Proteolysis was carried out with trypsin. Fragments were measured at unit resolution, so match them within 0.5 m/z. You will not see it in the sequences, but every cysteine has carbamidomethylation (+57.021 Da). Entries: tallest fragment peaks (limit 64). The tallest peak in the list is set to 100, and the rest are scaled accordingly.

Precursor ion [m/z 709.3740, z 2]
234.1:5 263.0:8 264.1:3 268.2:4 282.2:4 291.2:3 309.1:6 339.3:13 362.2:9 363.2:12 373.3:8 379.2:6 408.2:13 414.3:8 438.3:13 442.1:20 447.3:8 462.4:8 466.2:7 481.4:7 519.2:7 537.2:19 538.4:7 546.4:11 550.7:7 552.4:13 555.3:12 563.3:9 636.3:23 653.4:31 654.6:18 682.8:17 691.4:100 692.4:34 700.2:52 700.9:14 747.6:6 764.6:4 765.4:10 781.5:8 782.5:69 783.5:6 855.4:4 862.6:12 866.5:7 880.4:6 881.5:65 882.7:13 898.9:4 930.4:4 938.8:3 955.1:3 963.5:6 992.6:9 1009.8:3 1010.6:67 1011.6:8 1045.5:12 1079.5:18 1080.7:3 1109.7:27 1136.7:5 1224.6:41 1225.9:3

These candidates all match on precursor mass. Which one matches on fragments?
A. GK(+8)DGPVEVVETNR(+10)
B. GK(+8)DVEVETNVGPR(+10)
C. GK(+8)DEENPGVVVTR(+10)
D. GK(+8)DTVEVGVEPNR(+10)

Best fit: B
The b and y ion matches total 6 for A, 19 for B, 5 for C and 5 for D.

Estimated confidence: 99%
Annotation:
  282.2 y2+
  291.2 b3-H2O+
  309.1 b3+
  339.3 y3+
  408.2 b4+
  438.3 y4+
  519.2 b5-H2O+
  537.2 b5+
  538.4 b5+ isotope
  546.4 y10-H2O++
  552.4 y5+
  555.3 y10++
  636.3 b6+ or y6-NH3+
  653.4 y6+
  700.2 parent-H2O++
  747.6 b7-H2O+
  764.6 y7-H2O+
  765.4 b7+
  782.5 y7+
  783.5 y7+ isotope
  866.5 b8+
  881.5 y8+
  882.7 y8+ isotope
  963.5 b9-NH3+
  992.6 y9-H2O+
  1010.6 y9+
  1011.6 y9+ isotope
  1079.5 b10+
  1080.7 b10+ isotope
  1109.7 y10+
  1136.7 b11+
  1224.6 y11+